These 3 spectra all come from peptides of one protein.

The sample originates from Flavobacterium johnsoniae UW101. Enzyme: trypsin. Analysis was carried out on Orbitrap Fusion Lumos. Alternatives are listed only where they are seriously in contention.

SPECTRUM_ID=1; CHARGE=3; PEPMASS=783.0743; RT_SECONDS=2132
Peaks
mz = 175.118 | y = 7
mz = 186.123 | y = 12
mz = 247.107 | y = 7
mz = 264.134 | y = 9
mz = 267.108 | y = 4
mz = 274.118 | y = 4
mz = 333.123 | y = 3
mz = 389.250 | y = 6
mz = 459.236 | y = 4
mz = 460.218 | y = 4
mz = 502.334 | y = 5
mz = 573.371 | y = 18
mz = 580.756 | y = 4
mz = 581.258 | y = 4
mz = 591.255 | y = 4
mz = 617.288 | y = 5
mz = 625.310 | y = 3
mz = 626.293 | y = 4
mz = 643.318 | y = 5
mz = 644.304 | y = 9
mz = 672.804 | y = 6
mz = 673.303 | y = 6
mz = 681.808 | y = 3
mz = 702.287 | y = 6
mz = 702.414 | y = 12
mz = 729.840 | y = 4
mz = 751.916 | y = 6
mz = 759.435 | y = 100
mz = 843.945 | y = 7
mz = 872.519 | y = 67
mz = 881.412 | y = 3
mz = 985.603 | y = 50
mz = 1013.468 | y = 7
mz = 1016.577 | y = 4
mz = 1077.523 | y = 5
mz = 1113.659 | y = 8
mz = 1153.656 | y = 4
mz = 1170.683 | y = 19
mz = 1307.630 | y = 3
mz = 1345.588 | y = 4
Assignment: QYGKPSPGTNM[Oxidation]GQLLGEALTLR, 99%
Peak labels: y7 at 759.435, y8 at 872.519, y9 at 985.603, y11 at 1170.683, y5 at 573.371, y3-H2O++ at 186.123, y6 at 702.414, b6-NH3 at 644.304, a2 at 264.134, y10 at 1113.659, b10-NH3 at 1013.468, y16++ at 843.945, y1 at 175.118, b13-H2O++ M+1 at 673.303, y3 at 389.250, b13-H2O++ at 672.804, y4 at 502.334, b6-H2O at 643.318, b13-NH3 at 1345.588, b14-NH3++ at 729.840, b2-H2O at 274.118, b11-NH3++ M+1 at 581.258, b4-H2O at 459.236, b11-NH3++ at 580.756, b4-NH3 at 460.218, y11-NH3 at 1153.656, internal-M[Oxidation]GQ at 333.123, b13++ at 681.808

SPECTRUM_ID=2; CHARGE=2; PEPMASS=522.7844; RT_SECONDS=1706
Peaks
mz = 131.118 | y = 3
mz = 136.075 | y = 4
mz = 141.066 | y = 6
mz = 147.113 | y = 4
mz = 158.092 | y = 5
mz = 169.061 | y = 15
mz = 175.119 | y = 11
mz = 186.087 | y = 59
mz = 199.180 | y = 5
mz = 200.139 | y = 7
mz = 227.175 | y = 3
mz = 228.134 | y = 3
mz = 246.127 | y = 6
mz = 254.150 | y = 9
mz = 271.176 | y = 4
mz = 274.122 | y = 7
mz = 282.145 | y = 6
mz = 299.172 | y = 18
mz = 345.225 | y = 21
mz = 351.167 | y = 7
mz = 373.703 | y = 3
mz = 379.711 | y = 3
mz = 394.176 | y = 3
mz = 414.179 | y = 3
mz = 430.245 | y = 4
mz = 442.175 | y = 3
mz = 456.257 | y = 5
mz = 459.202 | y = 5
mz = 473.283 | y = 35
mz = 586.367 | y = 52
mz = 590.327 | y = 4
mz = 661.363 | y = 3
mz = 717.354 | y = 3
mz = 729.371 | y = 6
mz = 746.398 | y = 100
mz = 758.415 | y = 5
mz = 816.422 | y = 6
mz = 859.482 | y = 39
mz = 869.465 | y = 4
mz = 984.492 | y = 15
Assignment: ANIC[Carbamidomethyl]IQGIR, 99%
Peak labels: y6 at 746.398, b2 at 186.087, y5 at 586.367, y7 at 859.482, y4 at 473.283, y3 at 345.225, b3 at 299.172, b2-NH3 at 169.061, y1 at 175.119, internal-NI-CO at 200.139, internal-IC[Carbamidomethyl] at 274.122, y6-NH3 at 729.371, b3-NH3 at 282.145, internal-IC[Carbamidomethyl]-CO at 246.127, a2 at 158.092, y4-NH3 at 456.257, b4 at 459.202, y7++ at 430.245, a3 at 271.176, b4-NH3 at 442.175, y6++ at 373.703, internal-NI at 228.134

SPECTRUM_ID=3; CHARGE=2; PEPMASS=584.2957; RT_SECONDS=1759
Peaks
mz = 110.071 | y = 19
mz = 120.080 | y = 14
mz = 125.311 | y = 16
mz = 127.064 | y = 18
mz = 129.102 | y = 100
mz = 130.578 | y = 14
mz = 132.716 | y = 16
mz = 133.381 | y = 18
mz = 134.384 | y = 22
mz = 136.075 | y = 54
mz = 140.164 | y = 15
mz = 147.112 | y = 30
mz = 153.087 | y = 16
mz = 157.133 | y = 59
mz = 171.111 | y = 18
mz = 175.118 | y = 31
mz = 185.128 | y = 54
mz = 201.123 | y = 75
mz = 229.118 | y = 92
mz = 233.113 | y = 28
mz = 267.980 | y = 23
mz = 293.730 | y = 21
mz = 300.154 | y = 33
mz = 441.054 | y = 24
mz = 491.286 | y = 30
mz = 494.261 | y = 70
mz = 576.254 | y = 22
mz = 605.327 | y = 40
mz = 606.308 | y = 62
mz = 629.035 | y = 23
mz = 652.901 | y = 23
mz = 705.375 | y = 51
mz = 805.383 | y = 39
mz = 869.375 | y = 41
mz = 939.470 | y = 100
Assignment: VEAYVDGLSSK, 99%
Peak labels: y9 at 939.470, y1-H2O at 129.102, b2 at 229.118, a2 at 201.123, y6 at 606.308, imm Y at 136.075, y7 at 705.375, b3 at 300.154, y1 at 147.112, y5 at 491.286, internal-GL at 171.111

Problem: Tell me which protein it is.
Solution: RagB/SusD domain protein (Fjoh_0184, A5FNK0).

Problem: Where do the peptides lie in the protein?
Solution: ANICIQGIR (122-130), QYGKPSPGTNMGQLLGEALTLR (131-152), VEAYVDGLSSK (455-465).

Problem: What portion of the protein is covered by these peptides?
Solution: The covered part amounts to 42 of 604 residues (7%).